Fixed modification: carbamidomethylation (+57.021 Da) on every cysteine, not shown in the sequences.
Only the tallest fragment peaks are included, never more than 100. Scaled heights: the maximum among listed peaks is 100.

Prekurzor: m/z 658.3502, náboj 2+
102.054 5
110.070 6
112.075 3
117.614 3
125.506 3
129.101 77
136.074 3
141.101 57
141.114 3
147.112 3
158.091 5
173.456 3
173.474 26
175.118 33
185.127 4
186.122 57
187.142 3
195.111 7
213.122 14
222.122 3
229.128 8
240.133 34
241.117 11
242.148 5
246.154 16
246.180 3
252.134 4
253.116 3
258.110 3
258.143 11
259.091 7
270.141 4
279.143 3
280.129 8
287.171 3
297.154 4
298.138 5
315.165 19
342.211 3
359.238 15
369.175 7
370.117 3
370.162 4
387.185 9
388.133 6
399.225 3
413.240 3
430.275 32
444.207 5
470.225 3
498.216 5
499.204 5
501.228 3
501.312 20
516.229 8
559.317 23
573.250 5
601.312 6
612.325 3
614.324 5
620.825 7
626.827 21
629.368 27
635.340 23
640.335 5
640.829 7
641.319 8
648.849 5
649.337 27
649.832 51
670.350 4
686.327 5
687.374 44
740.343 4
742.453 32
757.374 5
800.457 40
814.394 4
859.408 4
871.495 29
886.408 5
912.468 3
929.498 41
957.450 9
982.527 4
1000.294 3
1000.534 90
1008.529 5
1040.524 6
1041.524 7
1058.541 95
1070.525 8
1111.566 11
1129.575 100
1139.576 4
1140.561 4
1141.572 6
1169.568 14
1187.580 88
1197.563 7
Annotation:
y1+: 175.118
y2+: 246.154
y3+: 359.238
y4+: 430.275
y5+: 559.317
y6+: 687.374
y7+: 800.457
y8+: 929.498
y9+: 1058.541
y10+: 1187.580
b2+: 258.143
b3+: 387.185
b4+: 516.229
b6+: 757.374
b7+: 886.408
b8+: 957.450
b9+: 1070.525
b10+: 1141.572
y1-NH3+: 158.091
y2-NH3+: 229.128
y3-NH3+: 342.211
y6-NH3+: 670.350
y8-NH3+: 912.468
y9-H2O+: 1040.524
y9-NH3+: 1041.524
y10-H2O+: 1169.568
b2-H2O+: 240.133
b2-NH3+: 241.117
b3-H2O+: 369.175
b3-NH3+: 370.162
b4-H2O+: 498.216
b4-NH3+: 499.204
b6-NH3+: 740.343
b8-H2O++: 470.225
p-H2O++: 649.337
p-NH3++: 649.832
int AL: 185.127
int LQ: 242.148
int EE: 259.091
int EEE: 388.133
immonium E: 102.054
Match: KEEELQEALAR
Match confidence: probable, 90%
Chemical formula: C55H94N16O21 | Precursor mass error: +6.0 ppm | Share of listed intensity explained: 47% | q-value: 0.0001 | Order not fixed by the main ion series: none

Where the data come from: Sample: Labeo rohita. Recorded for this sample: material: intestine tissue; treatment: vehicle (PBS injection); time: 48 hours post infection. Protease used: trypsin. Spectra from Orbitrap Fusion, fragmentation method HCD.